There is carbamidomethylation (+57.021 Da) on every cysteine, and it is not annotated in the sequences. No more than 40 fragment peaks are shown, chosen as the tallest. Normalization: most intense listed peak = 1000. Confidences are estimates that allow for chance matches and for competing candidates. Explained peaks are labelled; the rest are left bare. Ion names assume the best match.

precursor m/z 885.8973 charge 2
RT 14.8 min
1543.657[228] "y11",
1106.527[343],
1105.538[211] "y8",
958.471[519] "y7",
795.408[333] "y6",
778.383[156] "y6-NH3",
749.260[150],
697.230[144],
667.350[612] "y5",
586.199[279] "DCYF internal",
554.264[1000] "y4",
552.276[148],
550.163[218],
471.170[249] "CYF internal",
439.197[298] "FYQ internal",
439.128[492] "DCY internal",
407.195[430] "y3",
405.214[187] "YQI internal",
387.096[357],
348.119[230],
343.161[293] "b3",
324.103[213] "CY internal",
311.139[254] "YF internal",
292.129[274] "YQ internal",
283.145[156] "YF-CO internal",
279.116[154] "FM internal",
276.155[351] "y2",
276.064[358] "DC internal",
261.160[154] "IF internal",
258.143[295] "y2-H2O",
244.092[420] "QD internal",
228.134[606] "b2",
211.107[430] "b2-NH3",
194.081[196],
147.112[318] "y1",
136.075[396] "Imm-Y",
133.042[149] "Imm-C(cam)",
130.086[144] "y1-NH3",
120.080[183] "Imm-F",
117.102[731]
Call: VQDCYFYQIFMEK
Reliability: 0.99
Modifications: only the fixed ones; Molecular formula: C82H115N17O23S2; Mass error: +0.4 ppm; Explained intensity: 80%; Bond coverage: 10 of 12; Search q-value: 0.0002

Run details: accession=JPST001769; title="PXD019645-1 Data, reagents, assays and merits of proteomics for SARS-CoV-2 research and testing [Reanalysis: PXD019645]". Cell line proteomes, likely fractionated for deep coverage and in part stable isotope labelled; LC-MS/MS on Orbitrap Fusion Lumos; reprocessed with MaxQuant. Proteolysis was carried out with trypsin. The instrument used was Orbitrap Fusion Lumos.